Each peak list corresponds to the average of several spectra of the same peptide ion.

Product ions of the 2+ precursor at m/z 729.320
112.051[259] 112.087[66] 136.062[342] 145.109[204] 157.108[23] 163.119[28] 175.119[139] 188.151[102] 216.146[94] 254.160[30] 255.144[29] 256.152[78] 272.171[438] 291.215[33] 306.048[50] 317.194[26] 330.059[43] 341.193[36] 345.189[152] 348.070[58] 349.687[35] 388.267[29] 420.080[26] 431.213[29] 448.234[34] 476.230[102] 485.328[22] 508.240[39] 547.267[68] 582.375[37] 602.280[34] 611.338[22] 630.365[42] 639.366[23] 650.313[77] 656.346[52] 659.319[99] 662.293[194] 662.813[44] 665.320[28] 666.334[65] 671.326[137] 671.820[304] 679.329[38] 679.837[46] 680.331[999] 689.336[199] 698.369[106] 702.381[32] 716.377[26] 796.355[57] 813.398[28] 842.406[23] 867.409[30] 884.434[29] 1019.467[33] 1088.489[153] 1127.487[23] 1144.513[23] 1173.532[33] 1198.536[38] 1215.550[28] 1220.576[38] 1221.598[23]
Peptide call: (itraq4)-AEMADSNRS(ph)PR
Probability: 99%
Matched intensity: 55%; From protein: DNA (cytosine-5)-methyltransferase 1 (Dnmt1, P13864); Protein's organism: Mus musculus; Order taken from the database: S6-R8
Matched peaks: precursor-H3PO4^2+ at 680.331; y2 at 272.171; whole tag at 145.109; b5 at 662.293; b9-H3PO4 at 1088.489; b2 at 345.189; y1 at 175.119; y6-H3PO4 at 698.369; b3 at 476.230; a1 at 188.151; b1 at 216.146; b4 at 547.267; Imm-R-NH3 at 112.087; y9-H3PO4^2+ at 508.240; y3-H3PO4 at 341.193; y6-H3PO4^2+ at 349.687; a3 at 448.234; b8 at 1019.467; y2-H2O at 254.160; y8-H3PO4 at 884.434; y2-NH3 at 255.144; y7-H3PO4 at 813.398; a2 at 317.194; y10-H3PO4 at 1144.513; y1-H2O at 157.108; y5-H3PO4 at 611.338

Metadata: Sample from Mus musculus. For these spectra the fragmentation method was HCD.